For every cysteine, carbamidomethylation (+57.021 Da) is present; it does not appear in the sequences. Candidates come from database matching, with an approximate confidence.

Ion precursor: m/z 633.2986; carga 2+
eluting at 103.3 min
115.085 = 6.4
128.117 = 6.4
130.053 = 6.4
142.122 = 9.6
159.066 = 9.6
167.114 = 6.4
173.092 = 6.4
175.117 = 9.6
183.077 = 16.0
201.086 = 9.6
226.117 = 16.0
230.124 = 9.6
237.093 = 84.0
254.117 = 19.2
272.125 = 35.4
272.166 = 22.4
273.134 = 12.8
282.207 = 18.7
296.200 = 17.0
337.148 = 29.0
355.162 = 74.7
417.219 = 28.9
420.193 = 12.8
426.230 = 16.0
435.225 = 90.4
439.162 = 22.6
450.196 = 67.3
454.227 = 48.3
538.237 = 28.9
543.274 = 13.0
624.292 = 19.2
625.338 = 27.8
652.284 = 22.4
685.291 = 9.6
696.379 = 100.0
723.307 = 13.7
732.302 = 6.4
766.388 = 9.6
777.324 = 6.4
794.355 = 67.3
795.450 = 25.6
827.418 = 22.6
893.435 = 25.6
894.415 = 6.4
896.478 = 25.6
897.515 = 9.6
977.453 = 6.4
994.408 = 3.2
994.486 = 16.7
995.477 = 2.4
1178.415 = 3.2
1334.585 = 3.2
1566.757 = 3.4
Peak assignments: a2 at 173.09, y1 at 175.12, b2-H2O at 183.08, b2 at 201.09, b3-H2O at 254.12, b3 at 272.13, y2 at 272.17, b4-H2O at 355.16, y3 at 439.16, b5-H2O at 454.23, y4 at 538.24, b6 at 543.27, parent-H2O++ at 624.29, y6-H3PO4 at 625.34, y5 at 652.28, y7-H3PO4 at 696.38, y6 at 723.31, y7-NH3 at 777.32, y7 at 794.36, y8-H3PO4 at 795.45, b9 at 827.42, y8 at 893.44, y9-H3PO4 at 896.48, y9-NH3 at 977.45, b10 at 994.41, y9 at 994.49
Candidate: [Acetyl]-GTATVAANVS[Phospho]PR
Probability: 99%
Calculated mass: 1264.5813 Da
Precursor error: +1.1 ppm
Cleavages seen: 10 of 11
Observed mass: 1264.583 Da
Order not shown by the fragments: G1-T2

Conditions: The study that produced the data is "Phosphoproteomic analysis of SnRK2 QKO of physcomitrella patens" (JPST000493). Conditions of this sample: organism: Physcomitrella patens. Protein digestion was performed with trypsin. Tandem mass spectra were obtained on TripleTOF 5600.